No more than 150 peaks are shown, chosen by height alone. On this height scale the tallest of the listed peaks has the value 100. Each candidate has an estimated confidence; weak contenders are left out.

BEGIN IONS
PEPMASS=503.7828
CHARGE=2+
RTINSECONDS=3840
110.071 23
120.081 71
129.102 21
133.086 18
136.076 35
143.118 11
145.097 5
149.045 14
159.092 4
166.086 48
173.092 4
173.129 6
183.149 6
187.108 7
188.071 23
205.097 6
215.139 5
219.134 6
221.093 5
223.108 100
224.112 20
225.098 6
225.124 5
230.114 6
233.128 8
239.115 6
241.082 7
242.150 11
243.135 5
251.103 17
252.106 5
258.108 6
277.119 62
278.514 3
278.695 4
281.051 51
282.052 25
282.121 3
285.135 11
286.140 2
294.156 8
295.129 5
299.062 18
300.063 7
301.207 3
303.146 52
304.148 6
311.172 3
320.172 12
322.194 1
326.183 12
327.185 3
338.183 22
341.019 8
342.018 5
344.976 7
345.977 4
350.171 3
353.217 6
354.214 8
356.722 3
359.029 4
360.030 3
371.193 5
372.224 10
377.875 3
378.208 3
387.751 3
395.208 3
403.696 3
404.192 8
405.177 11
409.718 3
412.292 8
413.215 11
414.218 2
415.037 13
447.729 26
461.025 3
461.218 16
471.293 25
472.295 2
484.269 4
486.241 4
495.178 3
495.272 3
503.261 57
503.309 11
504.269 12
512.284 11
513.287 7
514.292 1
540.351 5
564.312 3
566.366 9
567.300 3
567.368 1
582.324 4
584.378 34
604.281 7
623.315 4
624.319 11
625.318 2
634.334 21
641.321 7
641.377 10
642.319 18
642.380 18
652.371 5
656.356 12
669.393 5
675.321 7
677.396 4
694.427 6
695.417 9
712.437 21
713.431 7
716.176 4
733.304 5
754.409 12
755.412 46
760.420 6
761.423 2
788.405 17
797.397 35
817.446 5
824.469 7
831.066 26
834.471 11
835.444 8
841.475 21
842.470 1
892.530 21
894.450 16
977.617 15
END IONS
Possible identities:
  ATKAVLQEF (99%)
Calculated mass: 1005.5495 Da
Error: +1.5 ppm
Bonds covered: 6 of 8
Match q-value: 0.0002
Source protein: Dehydrogenase/reductase SDR family member 7 (DHRS7, Q9Y394)
Protein positions: 121-129
Protein's organism: Homo sapiens
Fragment ions: 166.086 -> y1, 295.129 -> y2, 834.471 -> y7, 173.092 -> b2, 372.224 -> b4, 471.293 -> b5, 584.378 -> b6, 712.437 -> b7, 356.722 -> b7^2, 841.475 -> b8, 277.119 -> y2-H2O, 405.177 -> y3-H2O, 817.446 -> y7-NH3, 354.214 -> b4-H2O, 566.366 -> b6-H2O, 694.427 -> b7-H2O, 145.097 -> a2, 495.272 -> prec-NH3^2, 371.193 -> internal LQE, 412.292 -> internal KAVL, 120.081 -> immonium F, 472.295 -> b5 13C, 567.368 -> b6-H2O 13C
Likely co-fragmented peptide: SYIEVSHGL [z=2] - 251.103 -> b2, 326.183 -> y3, 413.215 -> y4, 512.284 -> y5, 641.321 -> y6, 754.409 -> y7

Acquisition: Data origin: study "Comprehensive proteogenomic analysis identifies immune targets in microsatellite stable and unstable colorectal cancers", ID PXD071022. Sample origin: Homo sapiens. Experimental condition: material: primary tumor tissue (colon); clinical group: colorectal adenocarcinoma; extract: HLA class I peptides (W6/32 immunoprecipitation). Protease: none. The mass spectrometer used for acquisition was Orbitrap Ascend.